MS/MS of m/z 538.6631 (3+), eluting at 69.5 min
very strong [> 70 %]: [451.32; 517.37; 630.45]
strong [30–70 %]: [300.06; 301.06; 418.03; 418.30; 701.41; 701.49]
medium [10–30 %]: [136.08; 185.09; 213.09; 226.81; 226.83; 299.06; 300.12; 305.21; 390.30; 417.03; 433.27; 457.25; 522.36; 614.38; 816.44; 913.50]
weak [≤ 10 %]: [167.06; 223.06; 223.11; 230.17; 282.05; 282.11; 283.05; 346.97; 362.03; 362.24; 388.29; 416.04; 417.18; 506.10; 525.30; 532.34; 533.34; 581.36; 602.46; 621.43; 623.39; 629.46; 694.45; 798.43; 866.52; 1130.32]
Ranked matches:
- (+304.21)-IVIAPDSYK(+304.21): 0.99
Chemical formula: C63[13C]14H126N12[15N]4O20
Monoisotopic mass: 1612.9685 Da
Matched intensity: 64%
Backbone bonds with an ion: 8 of 8
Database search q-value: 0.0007
Measured neutral mass: 1612.967 Da
Identified fragments: 517.37 (b2), 451.32 (y1), 630.45 (b3), 418.30 (b1), 701.49 (b4), 701.41 (y3), 213.09 (internal PD), 816.44 (y4), 614.38 (y2), 390.30 (a1), 300.12 (internal PDS), 305.21 (cleaved tag), 136.08 (imm(Y)), 457.25 (y5(2+)), 185.09 (internal PD-CO), 913.50 (y5), 282.11 (internal PDS-H2O), 798.43 (y4-H2O), 602.46 (a3)

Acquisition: The digesting enzyme was trypsin. Acquired on Orbitrap Fusion Lumos.